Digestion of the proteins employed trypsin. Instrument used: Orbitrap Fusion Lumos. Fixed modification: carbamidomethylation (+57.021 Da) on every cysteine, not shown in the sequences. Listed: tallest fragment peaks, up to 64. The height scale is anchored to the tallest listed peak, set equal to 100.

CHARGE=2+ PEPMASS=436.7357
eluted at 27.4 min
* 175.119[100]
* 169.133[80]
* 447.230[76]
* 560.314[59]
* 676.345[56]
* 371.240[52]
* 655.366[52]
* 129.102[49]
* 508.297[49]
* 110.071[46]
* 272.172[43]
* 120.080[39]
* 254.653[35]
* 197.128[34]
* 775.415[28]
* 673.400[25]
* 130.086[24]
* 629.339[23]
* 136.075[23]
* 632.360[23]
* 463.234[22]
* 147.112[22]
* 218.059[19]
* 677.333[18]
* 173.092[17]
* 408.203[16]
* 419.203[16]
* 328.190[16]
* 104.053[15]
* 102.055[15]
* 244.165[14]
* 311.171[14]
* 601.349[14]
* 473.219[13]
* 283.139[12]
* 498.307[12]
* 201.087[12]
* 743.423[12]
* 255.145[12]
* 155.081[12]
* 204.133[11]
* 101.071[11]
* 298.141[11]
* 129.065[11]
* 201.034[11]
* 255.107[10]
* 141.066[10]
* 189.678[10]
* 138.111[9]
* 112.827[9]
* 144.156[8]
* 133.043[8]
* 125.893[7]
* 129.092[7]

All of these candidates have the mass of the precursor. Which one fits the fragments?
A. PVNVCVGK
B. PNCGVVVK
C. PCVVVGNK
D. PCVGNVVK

Choose A, PVNVCVGK.

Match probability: 99%
What each peak is: a2 (169.133); y6 (676.345); y1-H2O (129.102); b2 (197.128); y7 (775.415); y1-NH3 (130.086); y4 (463.234); y1 (147.112); b3 (311.171); internal VNVC (473.219); y2 (204.133); imm C(cam) (133.043)